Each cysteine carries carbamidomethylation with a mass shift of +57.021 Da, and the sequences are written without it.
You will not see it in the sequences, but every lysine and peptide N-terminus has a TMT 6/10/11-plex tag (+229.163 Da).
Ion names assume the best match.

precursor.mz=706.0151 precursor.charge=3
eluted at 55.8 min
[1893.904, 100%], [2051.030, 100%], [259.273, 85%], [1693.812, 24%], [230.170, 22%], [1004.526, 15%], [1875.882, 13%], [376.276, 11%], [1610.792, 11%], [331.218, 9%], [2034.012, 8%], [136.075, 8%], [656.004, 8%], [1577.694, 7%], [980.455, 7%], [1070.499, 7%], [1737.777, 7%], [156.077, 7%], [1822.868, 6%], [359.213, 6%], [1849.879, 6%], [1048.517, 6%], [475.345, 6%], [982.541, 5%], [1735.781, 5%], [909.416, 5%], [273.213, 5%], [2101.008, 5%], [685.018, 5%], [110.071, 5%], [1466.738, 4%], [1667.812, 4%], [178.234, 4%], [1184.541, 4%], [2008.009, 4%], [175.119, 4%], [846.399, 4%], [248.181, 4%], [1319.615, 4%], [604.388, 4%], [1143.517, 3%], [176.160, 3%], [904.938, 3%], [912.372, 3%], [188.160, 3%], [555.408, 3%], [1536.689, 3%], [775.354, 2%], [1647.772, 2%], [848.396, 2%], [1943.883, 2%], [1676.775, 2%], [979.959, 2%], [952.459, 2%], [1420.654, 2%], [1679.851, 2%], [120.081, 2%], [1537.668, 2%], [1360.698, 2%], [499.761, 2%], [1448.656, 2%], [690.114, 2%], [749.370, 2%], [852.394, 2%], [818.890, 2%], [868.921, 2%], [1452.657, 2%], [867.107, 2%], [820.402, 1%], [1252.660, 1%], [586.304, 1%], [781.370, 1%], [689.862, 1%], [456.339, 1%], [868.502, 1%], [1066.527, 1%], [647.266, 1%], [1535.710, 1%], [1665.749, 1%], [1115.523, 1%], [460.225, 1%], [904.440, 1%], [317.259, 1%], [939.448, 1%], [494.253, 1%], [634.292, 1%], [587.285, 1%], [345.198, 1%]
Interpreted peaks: 376.276 y1 +K, 475.345 y2 +V, 604.388 y3 +E, 868.502 y5 +YT, 982.541 y6 +N, 1466.738 y10, 1610.792 y12 +GS, 359.213 b1 +E, 586.304 b4-64, 749.370 b5-64, 820.402 b6-64, 1070.499 b8-64, 1184.541 b9-64, 1448.656 b11-64, 1577.694 b12-64, 1676.775 b13-64, 331.218 a1, 136.075 Y immonium, 230.170 cleaved tag
Suggested sequence: EM(ox)GSYALDNYTEVK, carrying a sodium ion in place of a proton (+21.982 Da) at an undetermined site
Chance of being right: 40%

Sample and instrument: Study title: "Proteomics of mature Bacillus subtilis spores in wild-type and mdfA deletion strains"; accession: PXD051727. The sample originates from Bacillus subtilis PY79. Experimental condition: strain: PY79; material: mature spores; extract: high pH reversed-phase peptide fraction; fraction: 2. For digestion, trypsin was used. Spectrometer: Orbitrap Fusion.